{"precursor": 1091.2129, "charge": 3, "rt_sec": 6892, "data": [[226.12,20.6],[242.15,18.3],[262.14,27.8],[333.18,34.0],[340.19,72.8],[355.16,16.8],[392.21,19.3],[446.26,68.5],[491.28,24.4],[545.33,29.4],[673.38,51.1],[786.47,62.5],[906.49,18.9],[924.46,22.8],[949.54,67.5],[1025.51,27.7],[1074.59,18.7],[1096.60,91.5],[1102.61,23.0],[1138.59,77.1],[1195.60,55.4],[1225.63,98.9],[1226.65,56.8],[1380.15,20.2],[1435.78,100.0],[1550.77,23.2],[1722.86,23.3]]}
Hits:
- LVLGQM(ox)HETLGPQEGDDPIEFYIQVLADK (0.99)
Modifications: oxidation on M6; Molecular formula: C146H227N35O48S; Theoretical neutral mass: 3270.6118 Da; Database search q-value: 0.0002; Residues the ladder does not order: L1-E8, P12-E14, G15-D17, P18-I19, D28-K29
Peak labels: 262.14 -> y2 | 333.18 -> y3 | 446.26 -> y4 | 545.33 -> y5 | 673.38 -> y6 | 786.47 -> y7 | 949.54 -> y8 | 1096.60 -> y9 | 1225.63 -> y10 | 1435.78 -> y12 | 1722.86 -> y15 | 924.46 -> b8 | 1025.51 -> b9 | 1138.59 -> b10 | 1195.60 -> b11 | 226.12 -> int(PQ) | 242.15 -> int(IQ) | 340.19 -> int(PIE) | 355.16 -> int(PQE)

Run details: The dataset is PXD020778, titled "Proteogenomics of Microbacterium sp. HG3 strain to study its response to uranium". Sample organism: Microbacterium sp. The digesting enzyme was trypsin. Instrument | Q Exactive HF.